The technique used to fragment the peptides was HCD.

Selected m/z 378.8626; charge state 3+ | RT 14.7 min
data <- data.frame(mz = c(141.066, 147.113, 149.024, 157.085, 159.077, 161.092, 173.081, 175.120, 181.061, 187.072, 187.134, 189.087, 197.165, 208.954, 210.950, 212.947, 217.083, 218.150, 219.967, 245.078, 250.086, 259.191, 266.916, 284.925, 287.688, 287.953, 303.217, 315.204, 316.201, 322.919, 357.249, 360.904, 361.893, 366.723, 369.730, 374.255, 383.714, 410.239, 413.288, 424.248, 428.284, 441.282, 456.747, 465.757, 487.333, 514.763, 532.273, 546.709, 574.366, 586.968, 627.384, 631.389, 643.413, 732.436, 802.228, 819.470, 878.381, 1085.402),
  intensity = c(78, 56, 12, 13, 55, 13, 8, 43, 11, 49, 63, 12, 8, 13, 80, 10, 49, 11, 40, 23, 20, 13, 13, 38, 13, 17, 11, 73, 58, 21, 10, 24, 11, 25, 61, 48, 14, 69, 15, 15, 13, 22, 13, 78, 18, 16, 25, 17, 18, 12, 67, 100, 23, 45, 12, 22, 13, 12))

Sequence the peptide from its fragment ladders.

The precursor, m/z 378.8626 with charge state 3+, has neutral mass 1133.566 Da.

y ions, from the C-terminus, starting at water plus a proton (19.018):
y1 175.120: +156.102 = R
y2 303.217: +128.097 = K
y3 374.255: +71.038 = A
y4 487.333: +113.078 = L/I
y5 574.366: +87.033 = S
y6 631.389: +57.023 = G
y7 732.436: +101.047 = T
y8 819.470: +87.034 = S
Subtract the last y ion from the whole peptide (MH+): 315.10 = a gap that fits E + W (order open)

Result: [315.10]STGSLAKR, incomplete where a mass is shown. L stands for leucine or isoleucine, which have the same mass.

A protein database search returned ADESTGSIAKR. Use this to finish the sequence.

ADE accounts for the 315.10 gap (calc. 315.107).
Total: 1133.568 Da calculated, 1133.566 Da from the precursor.

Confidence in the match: 99%
Fragment ions:
| m/z | ion |
|---|---|
| 159.08 | a2 |
| 175.12 | y1 |
| 187.07 | b2 |
| 287.69 | y5++ |
| 303.22 | y2 |
| 316.20 | y6++ |
| 366.72 | y7++ |
| 374.26 | y3 |
| 410.24 | y8++ |
| 465.76 | y9-H2O++ |
| 487.33 | y4 |
| 532.27 | y10++ |
| 574.37 | y5 |
| 631.39 | y6 |
| 732.44 | y7 |
| 819.47 | y8 |